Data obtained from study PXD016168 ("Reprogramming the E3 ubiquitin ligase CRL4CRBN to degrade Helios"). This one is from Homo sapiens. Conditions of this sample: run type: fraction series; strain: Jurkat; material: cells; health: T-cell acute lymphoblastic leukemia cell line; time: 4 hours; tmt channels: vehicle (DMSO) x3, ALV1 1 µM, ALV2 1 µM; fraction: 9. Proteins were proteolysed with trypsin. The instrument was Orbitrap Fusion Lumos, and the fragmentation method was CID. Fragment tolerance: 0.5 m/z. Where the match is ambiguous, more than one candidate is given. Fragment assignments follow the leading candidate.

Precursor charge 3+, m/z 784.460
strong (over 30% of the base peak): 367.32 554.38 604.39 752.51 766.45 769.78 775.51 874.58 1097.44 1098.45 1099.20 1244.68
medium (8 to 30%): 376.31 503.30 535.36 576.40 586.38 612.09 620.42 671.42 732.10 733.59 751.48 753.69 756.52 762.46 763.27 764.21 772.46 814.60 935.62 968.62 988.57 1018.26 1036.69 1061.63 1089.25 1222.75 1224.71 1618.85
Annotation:
554.38,y6^2
752.51,b13^2
367.32,y2^2
769.78,y10^2
874.58,y12^2
1244.68,b10
604.39,b4
1618.85,b14
968.62,y14^2
935.62,y4
988.57,b15^2
733.59,y2
814.60,b6
1036.69,y5
1018.26,y15^2
376.31,y1
1222.75,y7
503.30,b3
612.09,y7^2
576.40,a4
586.38,b4-H2O
Putative peptide: (tmt)-SVSTPLTTLDATSDK(tmt)K(tmt) (high, 99%)
PTMs: a TMT 6/10/11-plex tag on the N-terminus, a TMT 6/10/11-plex tag on K15 and a TMT 6/10/11-plex tag on K16
Elemental formula: C94[13C]12H182N21[15N]3O34
Monoisotopic mass: 2350.3564 Da
Explained intensity: 57%
Bond coverage: 12 of 15
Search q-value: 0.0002
Protein match: Glutamine and serine-rich protein 1 (QSER1, Q2KHR3)
Protein positions: 1245-1260
Stretches of unproven order: P5-L6, T7-L9